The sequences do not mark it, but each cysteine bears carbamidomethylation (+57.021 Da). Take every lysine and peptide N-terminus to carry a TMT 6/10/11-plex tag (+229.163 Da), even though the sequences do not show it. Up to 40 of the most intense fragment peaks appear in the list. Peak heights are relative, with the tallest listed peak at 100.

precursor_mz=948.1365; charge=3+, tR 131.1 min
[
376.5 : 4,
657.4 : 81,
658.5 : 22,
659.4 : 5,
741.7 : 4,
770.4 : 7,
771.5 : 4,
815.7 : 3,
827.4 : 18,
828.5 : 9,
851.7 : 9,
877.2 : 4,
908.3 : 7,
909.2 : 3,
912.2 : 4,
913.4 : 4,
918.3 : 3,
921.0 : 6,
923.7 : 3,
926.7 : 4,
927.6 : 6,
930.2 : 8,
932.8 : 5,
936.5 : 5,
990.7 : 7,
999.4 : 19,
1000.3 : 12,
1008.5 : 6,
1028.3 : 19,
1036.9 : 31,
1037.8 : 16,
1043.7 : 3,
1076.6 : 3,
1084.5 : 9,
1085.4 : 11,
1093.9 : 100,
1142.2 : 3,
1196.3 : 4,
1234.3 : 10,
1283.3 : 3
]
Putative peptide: QDM[Oxidation]EQAM[Oxidation]TSSEMANSLGLPALK, 60% or QDM[Oxidation]EQAMTSSEM[Oxidation]ANSLGLPALK, 15% or QDMEQAM[Oxidation]TSSEM[Oxidation]ANSLGLPALK, 10%
These differ only in where the modification sits.
Protein match: ADP-ribosylation factor-like protein 1 (ARL1, P40616)
Taxon: Homo sapiens
Measured neutral mass: 2841.388 Da
Ion assignments under the best match: 1093.9 -> b18++; 657.4 -> y4; 1036.9 -> b17++; 658.5 -> y4 iso1; 999.4 -> b16-H2O++; 1028.3 -> b17-H2O++ or b17-NH3++; 827.4 -> y6; 1234.3 -> b21++ or y21-H2O++; 1084.5 -> b18-H2O++; 828.5 -> y6 iso1; 851.7 -> b13++; 930.2 -> b6-H2O; 770.4 -> y5; 908.3 -> b14++; 1008.5 -> b16++; 877.2 -> b5; 771.5 -> y5 iso1; 1196.3 -> b8; 1283.3 -> b9; 1142.2 -> b19++

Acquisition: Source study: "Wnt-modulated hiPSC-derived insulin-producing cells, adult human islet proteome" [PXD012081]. Derived from Homo sapiens. Experimental condition: run type: fraction series; material: hiPSC-derived pancreatic endocrine cells and adult pancreatic islets (mixed in TMT pool); extract: basic pH reversed-phase peptide fraction. The peptides result from digestion with trypsin. MS/MS on Orbitrap Fusion, fragmentation by CID. MS2 resolution: low (0.5 m/z tolerance).